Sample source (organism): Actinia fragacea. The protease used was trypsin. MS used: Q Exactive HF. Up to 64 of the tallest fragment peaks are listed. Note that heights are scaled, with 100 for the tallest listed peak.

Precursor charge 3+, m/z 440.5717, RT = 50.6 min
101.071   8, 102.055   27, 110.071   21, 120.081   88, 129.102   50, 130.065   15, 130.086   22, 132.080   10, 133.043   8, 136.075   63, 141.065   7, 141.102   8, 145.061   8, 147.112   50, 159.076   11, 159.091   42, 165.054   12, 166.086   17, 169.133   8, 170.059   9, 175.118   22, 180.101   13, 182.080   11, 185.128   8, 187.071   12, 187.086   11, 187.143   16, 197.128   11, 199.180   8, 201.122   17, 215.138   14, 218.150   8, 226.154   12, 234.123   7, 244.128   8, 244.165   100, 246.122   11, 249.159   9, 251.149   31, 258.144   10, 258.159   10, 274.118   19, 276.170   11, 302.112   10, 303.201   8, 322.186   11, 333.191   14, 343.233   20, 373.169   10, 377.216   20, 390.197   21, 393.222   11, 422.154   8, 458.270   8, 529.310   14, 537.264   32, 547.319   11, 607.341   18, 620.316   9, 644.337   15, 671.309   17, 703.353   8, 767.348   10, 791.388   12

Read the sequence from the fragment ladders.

The neutral mass calculated from the precursor m/z 440.5717 and charge 3+ is 1318.693 Da.

y series, read from the C-terminus, starting from water plus a proton (19.018):
y1 147.112: +128.094 = K
y2 244.165: +97.053 = P
y3 343.233: +99.068 = V
y4 529.310: +186.077 = W
y5 644.337: +115.027 = D
The gap from the last y ion to the whole peptide (MH+) is 675.36, which corresponds to an unassigned stretch

b series | from N-terminus | start H+ (1.007):
b2 276.170: +275.163 = perhaps F + K (order unknown)
b3 377.216: +101.046 = T
b5 547.319: +170.103 = perhaps A + V, or G + L/I (order unknown)
b7 791.388: +244.069 = perhaps D + E, or M(+15.99) + P (order unknown)

b 547.319 plus y 644.337 differs from the neutral mass plus two protons by 129.05 = E

Putting the steps together: [275.163 Da]T[170.103 Da]EDWVPK. This is not a full sequence.

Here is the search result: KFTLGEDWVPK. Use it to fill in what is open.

KF accounts for the 275.163 gap (calc. 275.163).
LG accounts for the 170.103 gap (calc. 170.106).
Its calculated mass is 1318.692 Da, and the precursor gives 1318.693.

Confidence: 0.99
Fragment assignments: 102.055 (E immonium) | 120.081 (F immonium) | 129.102 (y1-H2O) | 130.086 (y1-NH3) | 147.112 (y1) | 159.091 (W immonium) | 226.154 (y2-H2O) | 244.165 (y2) | 258.159 (b2-H2O) | 276.170 (b2) | 343.233 (y3) | 377.216 (b3) | 529.310 (y4) | 547.319 (b5) | 644.337 (y5) | 791.388 (b7)